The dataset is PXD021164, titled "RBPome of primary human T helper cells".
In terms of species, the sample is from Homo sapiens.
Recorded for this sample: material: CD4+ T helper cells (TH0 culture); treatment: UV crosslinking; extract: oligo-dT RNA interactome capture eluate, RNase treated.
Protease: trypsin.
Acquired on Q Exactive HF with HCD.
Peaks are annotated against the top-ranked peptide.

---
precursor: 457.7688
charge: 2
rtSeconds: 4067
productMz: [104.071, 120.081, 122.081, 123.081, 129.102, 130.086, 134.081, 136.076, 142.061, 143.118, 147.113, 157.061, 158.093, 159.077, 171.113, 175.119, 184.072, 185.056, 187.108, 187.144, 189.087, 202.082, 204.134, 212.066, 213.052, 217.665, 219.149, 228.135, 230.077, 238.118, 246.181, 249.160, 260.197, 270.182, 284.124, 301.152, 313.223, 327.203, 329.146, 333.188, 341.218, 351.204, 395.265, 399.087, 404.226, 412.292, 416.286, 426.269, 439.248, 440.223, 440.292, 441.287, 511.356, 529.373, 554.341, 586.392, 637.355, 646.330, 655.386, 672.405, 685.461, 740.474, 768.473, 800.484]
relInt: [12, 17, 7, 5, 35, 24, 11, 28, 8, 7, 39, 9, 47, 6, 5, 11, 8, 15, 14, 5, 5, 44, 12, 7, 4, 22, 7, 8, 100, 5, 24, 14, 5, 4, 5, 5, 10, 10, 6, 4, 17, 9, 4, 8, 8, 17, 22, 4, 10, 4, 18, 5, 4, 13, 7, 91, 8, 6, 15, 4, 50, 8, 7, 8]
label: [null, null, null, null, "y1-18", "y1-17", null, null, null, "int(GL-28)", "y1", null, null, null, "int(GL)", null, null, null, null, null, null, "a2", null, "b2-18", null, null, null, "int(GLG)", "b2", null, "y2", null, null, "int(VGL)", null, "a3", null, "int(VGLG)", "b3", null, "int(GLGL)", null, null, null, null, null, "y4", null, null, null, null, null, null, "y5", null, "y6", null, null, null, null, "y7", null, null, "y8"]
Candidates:
- (cam)-GDVGLGLVK (moderate, 80%)
- GD(cam)VGLGLVK (very weak, 10%)